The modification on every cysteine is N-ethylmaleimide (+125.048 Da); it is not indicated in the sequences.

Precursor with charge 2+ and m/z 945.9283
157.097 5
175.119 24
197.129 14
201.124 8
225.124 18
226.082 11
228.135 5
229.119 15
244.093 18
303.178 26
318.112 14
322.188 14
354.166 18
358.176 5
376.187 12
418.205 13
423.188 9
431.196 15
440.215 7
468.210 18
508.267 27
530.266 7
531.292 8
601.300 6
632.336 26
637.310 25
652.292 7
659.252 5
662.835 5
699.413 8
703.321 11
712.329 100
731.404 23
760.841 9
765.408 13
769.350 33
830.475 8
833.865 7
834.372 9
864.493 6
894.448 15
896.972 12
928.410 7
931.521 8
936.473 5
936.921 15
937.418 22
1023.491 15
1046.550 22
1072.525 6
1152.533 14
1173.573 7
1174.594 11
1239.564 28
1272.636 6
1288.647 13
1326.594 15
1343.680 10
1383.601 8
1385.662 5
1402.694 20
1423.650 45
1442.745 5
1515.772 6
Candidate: (pyro)-QIENPSSEEEKEWFR [0.99]
Modifications: cyclisation to pyroglutamate on the N-terminus
Chemical formula: C83H119N21O30
Calculated mass: 1889.8432 Da
Error: -0.6 ppm
Share of listed intensity explained: 61%
Bonds covered: 13 of 14
Measured neutral mass: 1889.842 Da
Order not fixed by the main ion series: Q1-I2
Marked peaks: 175.119 (y1+) | 197.129 (a2+) | 225.124 (b2+) | 226.082 (int. EN-H2O) | 244.093 (int. EN) | 322.188 (y2+) | 354.166 (b3+) | 440.215 (a4+) | 468.210 (b4+) | 508.267 (y3+) | 637.310 (y4+) | 652.292 (b6+) | 659.252 (int. PSSEEE) | 703.321 (y11-H2O++) | 712.329 (y11++) | 760.841 (y12-NH3++) | 765.408 (y5+) | 769.350 (y12++) | 833.865 (y13++) | 834.372 (y13++ iso1) | 894.448 (y6+) | 936.921 (precursor-H2O++) | 937.418 (precursor-NH3++) | 1023.491 (y7+) | 1152.533 (y8+) | 1239.564 (y9+) | 1326.594 (y10+) | 1383.601 (b12+) | 1423.650 (y11+)

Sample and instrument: The origin of the sample is Drosophila melanogaster. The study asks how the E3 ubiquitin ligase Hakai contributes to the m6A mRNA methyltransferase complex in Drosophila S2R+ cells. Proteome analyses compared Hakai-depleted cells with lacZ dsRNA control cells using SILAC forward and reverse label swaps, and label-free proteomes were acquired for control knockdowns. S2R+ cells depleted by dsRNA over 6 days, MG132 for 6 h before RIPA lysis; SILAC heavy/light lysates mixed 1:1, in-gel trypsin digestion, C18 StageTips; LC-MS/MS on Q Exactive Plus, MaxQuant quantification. The sample: strain: S2R+; material: cells; genotype: control knockdown (lacZ dsRNA). The enzyme used for digestion was trypsin. How were the spectra acquired? On Q Exactive Plus, using HCD.